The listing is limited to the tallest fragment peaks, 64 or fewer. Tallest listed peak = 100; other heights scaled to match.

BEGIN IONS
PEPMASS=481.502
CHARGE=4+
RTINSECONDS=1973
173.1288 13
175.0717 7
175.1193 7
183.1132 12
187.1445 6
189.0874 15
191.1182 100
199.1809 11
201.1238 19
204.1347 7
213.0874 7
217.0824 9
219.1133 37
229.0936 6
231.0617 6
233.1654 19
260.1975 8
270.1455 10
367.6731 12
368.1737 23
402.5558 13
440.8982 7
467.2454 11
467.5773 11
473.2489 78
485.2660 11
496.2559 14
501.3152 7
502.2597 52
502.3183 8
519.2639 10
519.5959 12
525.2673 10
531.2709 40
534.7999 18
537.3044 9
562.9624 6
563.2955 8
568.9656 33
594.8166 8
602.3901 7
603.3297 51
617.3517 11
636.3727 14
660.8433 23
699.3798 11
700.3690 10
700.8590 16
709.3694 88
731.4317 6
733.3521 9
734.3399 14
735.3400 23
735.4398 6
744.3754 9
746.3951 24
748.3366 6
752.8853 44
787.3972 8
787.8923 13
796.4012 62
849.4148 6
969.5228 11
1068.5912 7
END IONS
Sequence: AFLSSPDHVNRPINGNGK [99%]
Modified residues: none; Backbone bonds with an ion: 10 of 17; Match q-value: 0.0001; Neutral mass: 1921.979 Da
Marked peaks: a2 191.1182, y13(2+) 709.3694, y13(3+) 473.2489, y15(2+) 796.4012, y14(3+) 502.2597, y11(2+) 603.3297, y14(2+) 752.8853, y15(3+) 531.2709, b2 219.1133, y16(3+) 568.9656, y12(2+) 660.8433, int(LS) 201.1238, y10(2+) 534.7999, y13-NH3(2+) 700.8590, int(PINGN) 496.2559, int(LS-CO) 173.1288, y11(3+) 402.5558, y15-NH3(2+) 787.8923, int(LS-H2O) 183.1132, y7 699.3798, y9(2+) 485.2660, y9 969.5228, y13-H2O(2+) 700.3690, y14-NH3(2+) 744.3754, y15-H2O(2+) 787.3972, y11-NH3(2+) 594.8166, y10 1068.5912, y12(3+) 440.8982, y2 204.1347, int(SS) 175.0717, int(PD) 213.0874, int(GNG) 229.0936

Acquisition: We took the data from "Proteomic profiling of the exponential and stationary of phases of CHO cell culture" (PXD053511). The sample analysed here came from Cricetulus griseus. Sample conditions: strain: CHO-K1GS (non-antibody producing); material: cell pellet; medium: CD FortiCHO with 4 mM L-glutamine; treatment: cycloheximide before harvest; dose: 100 µg/ml for 5 min; time: 96 h (exponential phase). Protein cleavage by trypsin. Setup: Orbitrap Eclipse, HCD.